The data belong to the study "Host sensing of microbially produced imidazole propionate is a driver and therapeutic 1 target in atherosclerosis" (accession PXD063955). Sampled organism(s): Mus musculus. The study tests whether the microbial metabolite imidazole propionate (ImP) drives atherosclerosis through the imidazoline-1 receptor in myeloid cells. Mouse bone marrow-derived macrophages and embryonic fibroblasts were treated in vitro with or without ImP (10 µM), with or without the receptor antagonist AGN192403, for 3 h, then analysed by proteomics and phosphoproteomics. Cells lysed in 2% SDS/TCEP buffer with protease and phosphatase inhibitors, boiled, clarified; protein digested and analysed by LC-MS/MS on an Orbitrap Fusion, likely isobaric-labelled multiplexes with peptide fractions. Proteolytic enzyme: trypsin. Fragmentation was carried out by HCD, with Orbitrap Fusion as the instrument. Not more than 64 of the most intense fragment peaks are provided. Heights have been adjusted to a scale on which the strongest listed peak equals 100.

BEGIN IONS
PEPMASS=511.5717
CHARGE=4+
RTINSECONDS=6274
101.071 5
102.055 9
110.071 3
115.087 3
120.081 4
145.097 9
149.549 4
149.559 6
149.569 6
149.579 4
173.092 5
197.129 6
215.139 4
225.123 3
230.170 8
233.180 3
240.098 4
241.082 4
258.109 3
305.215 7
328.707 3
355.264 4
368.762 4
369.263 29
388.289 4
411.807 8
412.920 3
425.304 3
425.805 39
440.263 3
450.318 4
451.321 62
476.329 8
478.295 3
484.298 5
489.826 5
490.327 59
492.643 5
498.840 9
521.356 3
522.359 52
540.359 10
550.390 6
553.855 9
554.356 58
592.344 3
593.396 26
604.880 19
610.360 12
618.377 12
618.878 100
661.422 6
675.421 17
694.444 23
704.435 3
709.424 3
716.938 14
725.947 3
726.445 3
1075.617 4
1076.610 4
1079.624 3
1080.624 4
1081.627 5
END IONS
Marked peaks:
  451.321 y1 +K[TMTpro]
  522.359 y2 +A
  593.396 y3 +A
  694.444 y4 +T
  369.263 b1^2 +[TMTpro]-K[TMTpro]
  425.805 b2^2 +I
  490.327 b3^2 +E
  554.356 b4^2 +Q
  618.878 b5^2 +E
  675.421 b6^2 +L
  725.947 b7^2 +T
  610.360 b5-NH3^2
  716.938 b7-H2O^2
  145.097 internal TA-CO
  173.092 internal TA
  197.129 internal LT-H2O
  215.139 internal LT
  240.098 internal EQ-H2O
  258.109 internal EQ
  101.071 imm Q
  102.055 imm E
  305.215 tag ion
  726.445 b7^2+i
Candidates:
1. [TMTpro]-K[TMTpro]IEQELTAAK[TMTpro] (prob. 99%)
Formula: C73[13C]21H162N16[15N]6O26
Measured neutral mass: 2042.258 Da
Order taken from the database: none